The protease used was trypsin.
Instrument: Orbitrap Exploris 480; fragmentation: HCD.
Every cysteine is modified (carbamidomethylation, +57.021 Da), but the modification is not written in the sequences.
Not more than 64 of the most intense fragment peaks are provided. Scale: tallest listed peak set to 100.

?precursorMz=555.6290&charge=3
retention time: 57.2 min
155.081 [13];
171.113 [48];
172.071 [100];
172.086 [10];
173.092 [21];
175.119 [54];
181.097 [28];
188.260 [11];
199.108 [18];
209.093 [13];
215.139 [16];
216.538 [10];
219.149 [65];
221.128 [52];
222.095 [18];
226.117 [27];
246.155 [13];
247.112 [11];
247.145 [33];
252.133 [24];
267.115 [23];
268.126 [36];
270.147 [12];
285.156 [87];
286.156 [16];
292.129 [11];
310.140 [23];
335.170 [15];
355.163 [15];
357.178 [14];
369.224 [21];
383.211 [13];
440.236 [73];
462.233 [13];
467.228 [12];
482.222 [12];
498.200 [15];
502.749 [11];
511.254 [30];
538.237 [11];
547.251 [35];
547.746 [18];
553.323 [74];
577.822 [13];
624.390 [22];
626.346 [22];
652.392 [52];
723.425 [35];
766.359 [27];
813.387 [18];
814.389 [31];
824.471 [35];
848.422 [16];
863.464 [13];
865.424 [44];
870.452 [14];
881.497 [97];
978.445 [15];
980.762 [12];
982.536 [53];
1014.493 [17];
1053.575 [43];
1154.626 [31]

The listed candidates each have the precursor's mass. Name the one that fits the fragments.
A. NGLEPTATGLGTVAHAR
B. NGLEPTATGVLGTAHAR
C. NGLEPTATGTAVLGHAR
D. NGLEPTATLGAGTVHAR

C fits best.

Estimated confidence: 0.99
Fragment annotation:
| m/z | ion |
|---|---|
| 155.081 | internal-TA-H2O |
| 171.113 | internal-GL |
| 172.071 | b2+ |
| 173.092 | internal-TA |
| 175.119 | y1+ |
| 181.097 | internal-PT-H2O |
| 199.108 | internal-PT |
| 246.155 | y2+ |
| 252.133 | internal-PTA-H2O |
| 268.126 | b3-NH3+ |
| 270.147 | internal-PTA |
| 285.156 | b3+ |
| 383.211 | y3+ |
| 440.236 | y4+ |
| 511.254 | b5+ |
| 553.323 | y5+ |
| 577.822 | y12++ |
| 626.346 | y13++ |
| 652.392 | y6+ |
| 723.425 | y7+ |
| 766.359 | b8-H2O+ |
| 824.471 | y8+ |
| 881.497 | y9+ |
| 982.536 | y10+ |
| 1053.575 | y11+ |
| 1154.626 | y12+ |